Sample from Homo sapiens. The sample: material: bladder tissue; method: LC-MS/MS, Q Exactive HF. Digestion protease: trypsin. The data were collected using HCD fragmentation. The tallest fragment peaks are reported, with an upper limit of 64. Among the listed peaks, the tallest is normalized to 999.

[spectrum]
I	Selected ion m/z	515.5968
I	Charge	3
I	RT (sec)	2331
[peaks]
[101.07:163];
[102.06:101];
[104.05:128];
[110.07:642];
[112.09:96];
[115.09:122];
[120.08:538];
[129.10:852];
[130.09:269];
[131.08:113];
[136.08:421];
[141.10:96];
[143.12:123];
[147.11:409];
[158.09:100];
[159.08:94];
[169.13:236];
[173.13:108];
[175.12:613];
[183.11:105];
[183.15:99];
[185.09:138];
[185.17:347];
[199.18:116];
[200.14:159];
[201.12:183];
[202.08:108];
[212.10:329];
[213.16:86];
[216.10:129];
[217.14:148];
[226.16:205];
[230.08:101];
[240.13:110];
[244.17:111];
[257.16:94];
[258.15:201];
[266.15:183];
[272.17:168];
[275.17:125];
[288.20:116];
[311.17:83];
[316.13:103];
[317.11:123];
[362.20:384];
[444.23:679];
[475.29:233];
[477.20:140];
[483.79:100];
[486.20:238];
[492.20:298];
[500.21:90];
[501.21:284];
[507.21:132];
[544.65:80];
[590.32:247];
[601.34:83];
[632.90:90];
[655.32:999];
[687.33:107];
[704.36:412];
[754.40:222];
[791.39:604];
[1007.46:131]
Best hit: KPSMPNVSNDLSQK
Est. probability: 0.99
Modified residues: none
Calculated monoisotopic mass: 1543.7664 Da
Error: +1.4 ppm
Share of listed intensity explained: 46%
Cleavages seen: 10 of 13
From protein: CREB-binding protein (CREBBP, Q92793)
Residues: 1607-1620
Species: Homo sapiens
Peak labels: 101.07: immonium Q, 104.05: immonium M, 129.10: y1-H2O, 130.09: y1-NH3, 147.11: y1, 226.16: b2, 257.16: y2-H2O, 258.15: y2-NH3, 275.17: y2, 311.17: PNV internal, 316.13: PSM internal, 317.11: SND internal, 362.20: y3, 444.23: b4, 475.29: y4, 590.32: y5, 655.32: b6, 687.33: y6-NH3, 704.36: y6, 754.40: b7, 791.39: y7